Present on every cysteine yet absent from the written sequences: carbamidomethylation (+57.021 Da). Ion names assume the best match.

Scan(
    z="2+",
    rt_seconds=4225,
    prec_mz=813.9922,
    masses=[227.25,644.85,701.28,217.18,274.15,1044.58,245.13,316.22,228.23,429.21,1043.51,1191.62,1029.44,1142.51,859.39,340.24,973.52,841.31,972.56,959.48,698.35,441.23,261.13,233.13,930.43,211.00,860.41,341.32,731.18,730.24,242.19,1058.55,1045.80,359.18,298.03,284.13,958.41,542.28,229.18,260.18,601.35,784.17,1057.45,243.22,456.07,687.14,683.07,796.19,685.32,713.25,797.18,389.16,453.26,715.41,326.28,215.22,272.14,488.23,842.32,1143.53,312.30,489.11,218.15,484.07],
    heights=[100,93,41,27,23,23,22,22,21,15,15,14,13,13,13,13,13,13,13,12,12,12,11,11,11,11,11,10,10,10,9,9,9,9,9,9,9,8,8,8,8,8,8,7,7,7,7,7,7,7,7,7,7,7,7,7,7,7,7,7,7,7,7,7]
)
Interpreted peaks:
mz,ion
260.18,y(2)
359.18,y(3)
488.23,y(4)
601.35,y(5)
730.24,y(6)
859.39,y(7)
972.56,y(8)
1043.51,y(9)
644.85,y(11)^2
701.28,y(12)^2
227.25,b(2)
340.24,b(3)
242.19,y(2)-H2O
713.25,y(6)-NH3
312.30,a(3)
Possible identities: {"LILPFALEELEVIK": "almost certain, 99%"}
Mods: none; Cleavages seen: 10 of 13; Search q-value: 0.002; Source protein: Polyketide synthase PksJ (pksJ, P40806); Organism: Bacillus subtilis; Order taken from the database: P4-F5, I13-K14

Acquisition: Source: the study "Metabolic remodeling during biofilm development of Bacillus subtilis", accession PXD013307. The sample comes from Bacillus subtilis subsp. subtilis NCIB 3610 = ATCC 6051 = DSM 10. Experimental condition: strain: NCIB 3610; material: pellicle biofilm cells; time: 28 h. The protein sample was treated with trypsin for digestion. Fragmentation: HCD. Low-resolution MS/MS; allow 0.5 m/z on fragment masses.